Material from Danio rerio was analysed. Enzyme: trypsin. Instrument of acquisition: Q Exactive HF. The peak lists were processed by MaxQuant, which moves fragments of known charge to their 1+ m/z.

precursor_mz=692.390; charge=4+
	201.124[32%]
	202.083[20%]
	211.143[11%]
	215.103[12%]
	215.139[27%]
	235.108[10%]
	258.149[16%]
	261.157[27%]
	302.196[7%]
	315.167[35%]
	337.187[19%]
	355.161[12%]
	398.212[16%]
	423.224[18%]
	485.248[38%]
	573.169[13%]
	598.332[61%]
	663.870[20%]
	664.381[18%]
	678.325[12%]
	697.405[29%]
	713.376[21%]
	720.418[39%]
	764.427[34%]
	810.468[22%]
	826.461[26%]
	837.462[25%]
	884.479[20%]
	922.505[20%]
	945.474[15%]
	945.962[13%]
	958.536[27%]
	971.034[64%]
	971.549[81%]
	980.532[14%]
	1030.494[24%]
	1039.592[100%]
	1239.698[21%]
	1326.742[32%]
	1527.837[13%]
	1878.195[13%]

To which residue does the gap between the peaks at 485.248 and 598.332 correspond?
The observed gap, 113.084, agrees with the residue mass of leucine or isoleucine (L/I), 113.084.

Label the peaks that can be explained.
int. IS 201.124; int. SN 202.083; int. IP 211.143; int. IT 215.139; int. FS 235.108; b3 258.149; y2 261.157; int. ISN 315.167; b4-NH3 355.161; y3 398.212; y4 485.248; y5 598.332; y12^2 663.870; y6 697.405; b7 713.376; y13^2 720.418; y7 810.468; b8 826.461; y15^2 837.462; y17^2 922.505; y18^2 971.034; b10 980.532; y9 1039.592; y11 1239.698; y12 1326.742; b15 1527.837

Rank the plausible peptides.
1. GISNLLDIPGLFSLSSITQLVLSHNK (secure)

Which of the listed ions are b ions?
b3, b7, b8, b10 and b15.